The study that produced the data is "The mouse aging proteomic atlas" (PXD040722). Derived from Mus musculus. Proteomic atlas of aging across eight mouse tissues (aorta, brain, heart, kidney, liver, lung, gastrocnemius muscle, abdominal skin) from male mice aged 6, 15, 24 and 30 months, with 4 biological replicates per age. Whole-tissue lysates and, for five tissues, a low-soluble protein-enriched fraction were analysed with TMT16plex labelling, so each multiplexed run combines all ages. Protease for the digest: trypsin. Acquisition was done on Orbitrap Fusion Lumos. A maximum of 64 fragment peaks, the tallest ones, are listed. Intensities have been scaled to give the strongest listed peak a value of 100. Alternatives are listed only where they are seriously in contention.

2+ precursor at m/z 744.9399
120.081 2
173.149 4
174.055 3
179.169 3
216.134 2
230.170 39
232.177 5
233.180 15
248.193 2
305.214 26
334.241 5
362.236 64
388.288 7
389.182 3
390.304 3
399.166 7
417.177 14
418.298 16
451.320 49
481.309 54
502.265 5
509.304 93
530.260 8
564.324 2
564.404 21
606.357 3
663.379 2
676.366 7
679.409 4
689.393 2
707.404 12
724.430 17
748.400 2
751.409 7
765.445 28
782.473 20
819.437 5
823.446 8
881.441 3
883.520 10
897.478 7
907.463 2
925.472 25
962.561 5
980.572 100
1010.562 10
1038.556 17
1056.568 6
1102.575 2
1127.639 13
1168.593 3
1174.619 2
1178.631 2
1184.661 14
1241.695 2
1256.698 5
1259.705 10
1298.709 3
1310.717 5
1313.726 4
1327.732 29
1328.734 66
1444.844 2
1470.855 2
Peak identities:
451.320  y1
564.404  y2
782.473  y3
883.520  y4
980.572  y5
1127.639  y6
564.324  y6^2
362.236  b1
509.304  b2
606.357  b3
707.404  b4
925.472  b5
1038.556  b6
765.445  y3-NH3
962.561  y5-H2O
689.393  b4-H2O
907.463  b5-H2O
334.241  a1
481.309  a2
679.409  a4
897.478  a5
1010.562  a6
399.166  internal PTW(diox)-H2O
417.177  internal PTW(diox)
530.260  internal PTW(diox)L
120.081  F immonium
305.214  cleaved tag
Top hit: (tmtpro)-GFPTW(diox)LK(tmtpro)
P(correct): 90%
Modified residues: a TMTpro tag on the N-terminus, dioxidation on W5 and a TMTpro tag on K7; Intensity explained: 66%; Bonds covered: 6 of 6; Protein: Ezrin (Ezr, P26040); Protein positions: 54-60; Taxon: Mus musculus; Precursor neutral mass: 1487.865 Da; Residues whose order the peaks leave open: none